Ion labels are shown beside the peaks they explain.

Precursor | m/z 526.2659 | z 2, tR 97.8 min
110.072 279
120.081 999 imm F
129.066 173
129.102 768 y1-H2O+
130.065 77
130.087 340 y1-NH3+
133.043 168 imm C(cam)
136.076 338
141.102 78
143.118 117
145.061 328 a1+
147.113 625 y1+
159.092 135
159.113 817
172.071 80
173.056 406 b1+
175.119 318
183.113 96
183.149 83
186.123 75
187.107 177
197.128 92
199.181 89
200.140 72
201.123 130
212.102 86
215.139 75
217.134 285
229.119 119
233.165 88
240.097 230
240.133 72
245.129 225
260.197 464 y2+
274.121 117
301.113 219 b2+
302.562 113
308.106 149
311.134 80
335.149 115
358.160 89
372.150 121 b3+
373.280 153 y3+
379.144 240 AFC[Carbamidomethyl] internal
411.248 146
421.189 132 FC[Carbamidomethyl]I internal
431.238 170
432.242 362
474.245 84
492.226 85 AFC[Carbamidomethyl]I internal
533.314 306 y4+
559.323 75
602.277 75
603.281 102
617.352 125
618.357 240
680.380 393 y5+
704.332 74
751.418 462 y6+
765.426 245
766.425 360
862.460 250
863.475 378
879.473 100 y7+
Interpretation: [Carbamyl]-EQAFC[Carbamidomethyl]ILK
Posterior probability: 90%
Could also be: -
Intensity explained: 45%
Bonds covered: 7 of 7
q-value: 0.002
Protein: 12 kDa hemolymph protein c (Q7YWD6)
Residues whose order the peaks leave open: none

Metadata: The sample was obtained from Tenebrio molitor. Sample details: material: ovary; time: 1 days post-eclosion. The proteins were cleaved with trypsin. Run on Q Exactive HF, fragmented with HCD.